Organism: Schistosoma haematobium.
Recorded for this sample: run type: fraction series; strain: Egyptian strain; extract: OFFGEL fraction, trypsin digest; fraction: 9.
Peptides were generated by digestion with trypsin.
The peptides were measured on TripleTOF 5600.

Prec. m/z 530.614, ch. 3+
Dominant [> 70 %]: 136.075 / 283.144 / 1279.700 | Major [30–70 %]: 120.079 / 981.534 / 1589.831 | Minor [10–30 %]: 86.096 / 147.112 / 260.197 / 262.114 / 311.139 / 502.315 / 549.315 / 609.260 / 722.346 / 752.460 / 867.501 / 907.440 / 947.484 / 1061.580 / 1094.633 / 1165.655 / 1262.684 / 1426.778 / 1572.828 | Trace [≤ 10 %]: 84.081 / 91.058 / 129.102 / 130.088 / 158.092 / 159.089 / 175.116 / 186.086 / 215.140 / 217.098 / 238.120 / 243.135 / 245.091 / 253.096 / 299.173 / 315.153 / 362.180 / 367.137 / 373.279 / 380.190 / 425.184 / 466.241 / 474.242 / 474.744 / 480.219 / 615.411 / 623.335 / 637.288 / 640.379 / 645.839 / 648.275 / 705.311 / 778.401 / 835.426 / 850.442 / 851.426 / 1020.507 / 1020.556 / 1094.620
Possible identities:
1. YFNALNDHLEILK	0.99
Molecular formula: C74H112N18O21
Theoretical neutral mass: 1588.8249 Da
Bonds covered: 12 of 12
Precursor neutral mass: 1588.820 Da
Order not fixed by the main ion series: none
Peak assignments:
  147.112 y1
  260.197 y2
  373.279 y3
  502.315 y4
  615.411 y5
  752.460 y6
  867.501 y7
  981.534 y8
  1094.620 y9
  1165.655 y10
  1279.700 y11
  1426.778 y12
  311.139 b2
  425.184 b3
  129.102 y1-H2O
  130.088 y1-NH3
  1262.684 y11-NH3
  283.144 a2
  1589.831 precursor
  158.092 int. NA-CO
  186.086 int. NA
  215.140 int. LE-CO
  243.135 int. LE
  299.173 int. NAL
  362.180 int. HLE-H2O
  367.137 int. NDH
  380.190 int. HLE
  480.219 int. LNDH
  84.081 immonium K-NH3
  86.096 immonium L/I
  120.079 immonium F
  136.075 immonium Y